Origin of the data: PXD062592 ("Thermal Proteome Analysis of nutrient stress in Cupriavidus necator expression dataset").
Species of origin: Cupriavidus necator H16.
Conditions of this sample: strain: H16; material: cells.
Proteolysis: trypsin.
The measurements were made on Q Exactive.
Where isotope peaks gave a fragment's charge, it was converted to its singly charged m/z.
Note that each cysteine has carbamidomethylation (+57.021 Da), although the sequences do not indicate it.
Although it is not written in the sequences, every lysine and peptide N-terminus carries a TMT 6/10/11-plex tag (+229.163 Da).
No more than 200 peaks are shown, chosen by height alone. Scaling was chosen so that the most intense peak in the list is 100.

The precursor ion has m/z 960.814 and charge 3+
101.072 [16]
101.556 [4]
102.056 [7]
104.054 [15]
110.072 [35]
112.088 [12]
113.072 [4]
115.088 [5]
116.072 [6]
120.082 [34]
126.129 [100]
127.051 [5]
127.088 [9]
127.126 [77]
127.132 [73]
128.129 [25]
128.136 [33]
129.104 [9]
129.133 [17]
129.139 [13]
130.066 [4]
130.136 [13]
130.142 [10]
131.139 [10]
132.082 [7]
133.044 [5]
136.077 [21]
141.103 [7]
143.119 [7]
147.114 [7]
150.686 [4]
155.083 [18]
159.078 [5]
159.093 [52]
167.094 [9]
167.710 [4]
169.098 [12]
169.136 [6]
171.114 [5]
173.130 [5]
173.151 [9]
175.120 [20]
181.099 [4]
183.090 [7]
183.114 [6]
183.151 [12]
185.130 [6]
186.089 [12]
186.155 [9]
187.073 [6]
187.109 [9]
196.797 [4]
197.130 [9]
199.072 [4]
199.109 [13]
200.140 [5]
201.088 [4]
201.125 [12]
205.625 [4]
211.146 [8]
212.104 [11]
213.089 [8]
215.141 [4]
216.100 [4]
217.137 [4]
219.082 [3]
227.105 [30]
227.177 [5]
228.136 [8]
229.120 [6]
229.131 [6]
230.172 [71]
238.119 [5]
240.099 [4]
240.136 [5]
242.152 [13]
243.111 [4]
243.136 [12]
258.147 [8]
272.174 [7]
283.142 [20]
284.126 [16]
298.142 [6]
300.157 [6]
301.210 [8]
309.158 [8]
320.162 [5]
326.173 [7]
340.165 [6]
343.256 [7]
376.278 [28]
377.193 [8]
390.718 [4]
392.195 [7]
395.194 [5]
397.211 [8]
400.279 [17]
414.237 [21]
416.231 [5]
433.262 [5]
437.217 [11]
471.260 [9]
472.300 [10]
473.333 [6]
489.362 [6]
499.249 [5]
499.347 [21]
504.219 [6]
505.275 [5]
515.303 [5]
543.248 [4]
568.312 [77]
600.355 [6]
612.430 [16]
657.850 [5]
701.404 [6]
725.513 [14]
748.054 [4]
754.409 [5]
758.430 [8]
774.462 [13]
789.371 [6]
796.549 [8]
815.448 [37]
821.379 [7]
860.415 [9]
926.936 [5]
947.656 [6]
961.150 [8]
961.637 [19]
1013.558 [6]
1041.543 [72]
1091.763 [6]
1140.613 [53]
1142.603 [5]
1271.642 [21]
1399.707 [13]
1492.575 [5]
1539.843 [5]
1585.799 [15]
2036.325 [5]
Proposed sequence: IEQTGGPEVMQWVDVEVGEPGPGQL (99%)
Chemical formula: C124[13C]4H199N30[15N]O42S
Calculated monoisotopic mass: 2879.4214 Da
Explained intensity: 55%
Bond coverage: 14 of 24
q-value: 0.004
Protein: Quinone oxidoreductase (H16_A0933, Q0KD42)
Residues: 7-31
Observed mass: 2879.420 Da
Peptide ends: one end was not made by the enzyme
Assignments:
414.237: y4
471.260: y5
568.312: y6
343.256: b1
472.300: b2
600.355: b3
701.404: b4
758.430: b5
815.448: b6
1041.543: b8
1140.613: b9
1271.642: b10
1399.707: b11
1585.799: b12
242.152: y2-H2O
243.136: y2-NH3
300.157: y3-NH3
397.211: y4-NH3
212.104: int. GGP
216.100: int. TGG
283.142: int. PGQ
284.126: int. GPE
309.158: int. PGPG
326.173: int. PEV
340.165: int. GPGQ
437.217: int. PGPGQ
101.072: imm Q
102.056: imm E
104.054: imm M
159.093: imm W
230.172: intact tag
126.129: reporter ion
127.126: reporter ion
127.132: reporter ion
128.129: reporter ion
128.136: reporter ion
129.133: reporter ion
129.139: reporter ion
130.136: reporter ion
130.142: reporter ion
131.139: reporter ion